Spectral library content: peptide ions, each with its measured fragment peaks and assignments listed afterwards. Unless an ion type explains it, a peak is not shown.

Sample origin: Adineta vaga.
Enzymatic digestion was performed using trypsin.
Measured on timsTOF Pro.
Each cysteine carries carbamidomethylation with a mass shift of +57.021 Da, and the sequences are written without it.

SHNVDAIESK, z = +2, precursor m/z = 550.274
{225.101, 26} "b2+"
{234.146, 34} "y2+"
{329.146, 18} "int. NVD"
{339.141, 51} "b3+"
{363.186, 18} "y3+"
{506.763, 28} "y9++"
{541.272, 45} "precursor-H2O++"
{547.310, 33} "y5+"
{553.235, 50} "b5+"
{607.245, 43} "b6-NH3+"
{624.273, 71} "b6+"
{645.309, 19} "y6-NH3+"
{662.335, 79} "y6+"
{709.362, 20} "a7+"
{737.350, 25} "b7+"
{761.399, 79} "y7+"
{875.444, 100} "y8+"
{936.407, 17} "b9-NH3+"
Probability correct: 0.99

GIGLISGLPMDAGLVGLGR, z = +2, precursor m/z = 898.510
{228.134, 4} "b3+"
{313.222, 18} "a4+"
{341.219, 22} "b4+"
{371.231, 3} "int. GLIS"
{402.247, 12} "y4+"
{426.306, 11} "a5+"
{454.306, 15} "b5+"
{501.312, 8} "y5+"
{513.339, 6} "a6+"
{523.324, 7} "b6-H2O+"
{541.336, 17} "b6+"
{543.293, 4} "y11++"
{570.362, 12} "a7+"
{580.344, 21} "b7-H2O+"
{585.267, 2} "int. PMDAGL"
{598.358, 39} "b7+"
{614.395, 3} "y6+"
{671.422, 10} "y7+"
{683.447, 29} "a8+"
{693.430, 25} "b8-H2O+"
{711.443, 53} "b8+"
{728.397, 3} "y15++"
{742.457, 18} "y8+"
{808.500, 5} "b9+"
{813.457, 2} "y17++"
{813.955, 2} "y17++ 13C"
{857.488, 6} "y9+"
{889.996, 5} "precursor-NH3++"
{988.526, 4} "y10+"
{1085.578, 100} "y11+"
{1198.653, 9} "y12+"
{1255.682, 22} "y13+"
{1342.715, 23} "y14+"
{1455.800, 2} "y15+"
{1456.811, 4} "y15+ 13C"
Probability correct: 0.99